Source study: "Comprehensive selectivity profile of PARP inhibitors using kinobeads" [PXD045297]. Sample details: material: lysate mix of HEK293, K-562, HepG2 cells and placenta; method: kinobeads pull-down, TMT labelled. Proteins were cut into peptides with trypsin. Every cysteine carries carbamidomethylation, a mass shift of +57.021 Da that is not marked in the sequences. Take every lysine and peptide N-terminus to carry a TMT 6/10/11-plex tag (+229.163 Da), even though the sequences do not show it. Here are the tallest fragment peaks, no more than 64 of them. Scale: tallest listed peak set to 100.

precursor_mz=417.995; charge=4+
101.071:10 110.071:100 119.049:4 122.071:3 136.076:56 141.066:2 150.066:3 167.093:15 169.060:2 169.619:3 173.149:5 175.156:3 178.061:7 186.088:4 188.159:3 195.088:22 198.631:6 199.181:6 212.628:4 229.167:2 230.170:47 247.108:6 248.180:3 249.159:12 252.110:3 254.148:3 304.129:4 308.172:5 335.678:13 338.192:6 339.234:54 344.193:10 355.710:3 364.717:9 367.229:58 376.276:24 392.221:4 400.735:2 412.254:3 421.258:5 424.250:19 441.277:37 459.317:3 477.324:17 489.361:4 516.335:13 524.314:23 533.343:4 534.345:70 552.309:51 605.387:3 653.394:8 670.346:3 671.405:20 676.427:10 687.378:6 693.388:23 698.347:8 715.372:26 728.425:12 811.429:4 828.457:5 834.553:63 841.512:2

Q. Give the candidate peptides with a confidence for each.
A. HGQYLIGHGTK
Confidence in the match: secure, 99%
Competing matches: none

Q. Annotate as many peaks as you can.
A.
101.071 → imm(Q)
110.071 → imm(H)
136.076 → imm(Y)
167.093 → internal-GH-CO
186.088 → internal-GQ
195.088 → internal-GH
212.628 → b2 2+
230.170 → tag ion
252.110 → internal-GHG
308.172 → internal-IGH
339.234 → a1
355.710 → y5-H2O 2+
364.717 → y5 2+
367.229 → b1
376.276 → y1
412.254 → y6-H2O 2+
421.258 → y6 2+
424.250 → b2
459.317 → y2-H2O
477.324 → y2
516.335 → y3-H2O
524.314 → a3
534.345 → y3
552.309 → b3
653.394 → y4-H2O
671.405 → y4
687.378 → a4
698.347 → b4-NH3
715.372 → b4
728.425 → y5
811.429 → b5-NH3
828.457 → b5
841.512 → y6

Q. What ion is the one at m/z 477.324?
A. m/z 477.324, ion y2, the last 2 residues (TK), charge 1+.

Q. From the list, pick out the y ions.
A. y1, y2, y3, y4, y5 and y6.

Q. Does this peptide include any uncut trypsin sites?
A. It has none.

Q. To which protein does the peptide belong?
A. Ephrin type-B receptor 4 (EPHB4, P54760), residues 578 to 588.